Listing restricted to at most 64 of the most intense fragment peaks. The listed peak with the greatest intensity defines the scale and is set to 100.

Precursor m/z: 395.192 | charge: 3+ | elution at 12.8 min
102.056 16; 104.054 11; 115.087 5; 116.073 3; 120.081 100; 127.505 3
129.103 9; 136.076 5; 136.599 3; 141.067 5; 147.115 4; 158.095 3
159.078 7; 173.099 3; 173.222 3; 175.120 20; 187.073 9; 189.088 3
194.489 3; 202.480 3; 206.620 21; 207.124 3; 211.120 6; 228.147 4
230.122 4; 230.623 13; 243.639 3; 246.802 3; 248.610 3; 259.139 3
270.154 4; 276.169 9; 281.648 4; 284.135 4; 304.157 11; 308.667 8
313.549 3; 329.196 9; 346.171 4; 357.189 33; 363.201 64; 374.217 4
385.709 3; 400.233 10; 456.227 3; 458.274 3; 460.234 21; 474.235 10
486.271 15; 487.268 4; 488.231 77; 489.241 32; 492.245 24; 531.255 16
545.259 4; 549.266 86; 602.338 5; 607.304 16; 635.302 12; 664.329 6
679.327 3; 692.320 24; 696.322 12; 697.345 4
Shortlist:
  AREMFGESTR 0.99
Matched intensity: 72%
Bond coverage: 8 of 9
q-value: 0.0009
Peptide ends: one end was not made by the enzyme
Residues whose order the peaks leave open: A1-R2
Marked peaks:
102.056 16 "immonium E"; 104.054 11 "immonium M"; 115.087 5 "n/a"; 116.073 3 "n/a"; 120.081 100 "immonium F"; 127.505 3 "n/a"
129.103 9 "n/a"; 136.076 5 "n/a"; 136.599 3 "n/a"; 141.067 5 "n/a"; 147.115 4 "n/a"; 158.095 3 "y1-NH3"
159.078 7 "int(GE-CO)"; 173.099 3 "y3-H2O++"; 173.222 3 "n/a"; 175.120 20 "y1"; 187.073 9 "int(GE)"; 189.088 3 "int(ST)"
194.489 3 "n/a"; 202.480 3 "n/a"; 206.620 21 "n/a"; 207.124 3 "n/a"; 211.120 6 "b2-NH3"; 228.147 4 "b2"
230.122 4 "n/a"; 230.623 13 "n/a"; 243.639 3 "n/a"; 246.802 3 "n/a"; 248.610 3 "n/a"; 259.139 3 "y2-NH3"
270.154 4 "n/a"; 276.169 9 "y2"; 281.648 4 "n/a"; 284.135 4 "n/a"; 304.157 11 "n/a"; 308.667 8 "n/a"
313.549 3 "n/a"; 329.196 9 "a3"; 346.171 4 "y3-NH3"; 357.189 33 "b3"; 363.201 64 "y3"; 374.217 4 "n/a"
385.709 3 "n/a"; 400.233 10 "n/a"; 456.227 3 "n/a"; 458.274 3 "n/a"; 460.234 21 "a4"; 474.235 10 "y4-H2O"
486.271 15 "n/a"; 487.268 4 "n/a"; 488.231 77 "b4"; 489.241 32 "n/a"; 492.245 24 "y4"; 531.255 16 "y5-H2O"
545.259 4 "n/a"; 549.266 86 "y5"; 602.338 5 "n/a"; 607.304 16 "a5"; 635.302 12 "b5"; 664.329 6 "a6"
679.327 3 "n/a"; 692.320 24 "b6"; 696.322 12 "n/a"; 697.345 4 "n/a"

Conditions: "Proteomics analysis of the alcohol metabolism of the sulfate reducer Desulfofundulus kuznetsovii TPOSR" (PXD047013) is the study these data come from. The sample was obtained from Desulfofundulus sp. TPOSR. The sample: strain: TPOSR (DSM 110707); genome: GCF_011393055.1; material: cells; treatment: methanol (20 mM) as electron donor; time: mid-exponential phase. Digested with trypsin. Precursors were fragmented using HCD; instrument: Orbitrap Exploris 480.